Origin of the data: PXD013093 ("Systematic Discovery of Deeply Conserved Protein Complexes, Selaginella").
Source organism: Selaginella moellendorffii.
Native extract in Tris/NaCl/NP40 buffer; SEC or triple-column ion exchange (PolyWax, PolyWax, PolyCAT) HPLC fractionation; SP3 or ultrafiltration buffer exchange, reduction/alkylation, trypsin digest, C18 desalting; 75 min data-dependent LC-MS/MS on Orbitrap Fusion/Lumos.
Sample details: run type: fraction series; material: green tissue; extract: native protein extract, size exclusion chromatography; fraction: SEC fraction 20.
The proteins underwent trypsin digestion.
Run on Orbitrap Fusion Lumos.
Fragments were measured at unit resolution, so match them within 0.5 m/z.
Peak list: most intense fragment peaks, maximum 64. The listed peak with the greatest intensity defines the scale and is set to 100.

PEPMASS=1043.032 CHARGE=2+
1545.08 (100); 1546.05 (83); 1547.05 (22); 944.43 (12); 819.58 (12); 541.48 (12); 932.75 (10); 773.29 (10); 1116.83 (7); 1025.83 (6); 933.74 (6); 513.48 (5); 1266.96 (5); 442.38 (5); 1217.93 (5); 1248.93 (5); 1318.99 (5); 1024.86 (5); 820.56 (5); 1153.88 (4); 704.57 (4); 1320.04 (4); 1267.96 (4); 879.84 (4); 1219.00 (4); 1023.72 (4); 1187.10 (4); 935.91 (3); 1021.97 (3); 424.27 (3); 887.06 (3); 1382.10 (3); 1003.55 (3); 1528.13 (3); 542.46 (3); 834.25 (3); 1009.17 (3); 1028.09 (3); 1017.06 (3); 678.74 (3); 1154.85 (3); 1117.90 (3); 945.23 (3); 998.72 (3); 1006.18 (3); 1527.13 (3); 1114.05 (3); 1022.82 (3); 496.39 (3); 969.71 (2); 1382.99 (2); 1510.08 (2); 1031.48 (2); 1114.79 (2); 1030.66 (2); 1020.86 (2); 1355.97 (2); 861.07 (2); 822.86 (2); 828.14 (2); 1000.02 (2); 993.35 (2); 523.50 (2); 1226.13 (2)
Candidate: VVEGGVPETTALLDQQWDK (0.99)
Mods: none
Explained intensity: 74%
Bonds covered: 10 of 18
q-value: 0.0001
Fragment matches: b5 (442.38) | a6 (513.48) | b6-H2O (523.50) | b6 (541.48) | b6 isotope (542.46) | y5 (704.57) | y13++ (773.29) | y6 (819.58) | y6 isotope (820.56) | y7 (932.75) | y7 isotope (933.74) | y17++ (944.43) | b10 (969.71) | y9 (1116.83) | y9 isotope (1117.90) | b12 (1153.88) | b12 isotope (1154.85) | y10 (1217.93) | y10 isotope (1219.00) | b13-H2O (1248.93) | b13 (1266.96) | b13 isotope (1267.96) | y11 (1318.99) | y11 isotope (1320.04) | b14 (1382.10) | b14 isotope (1382.99) | b15 (1510.08) | y13-H2O (1527.13) | y13 (1545.08) | y13 isotope (1546.05)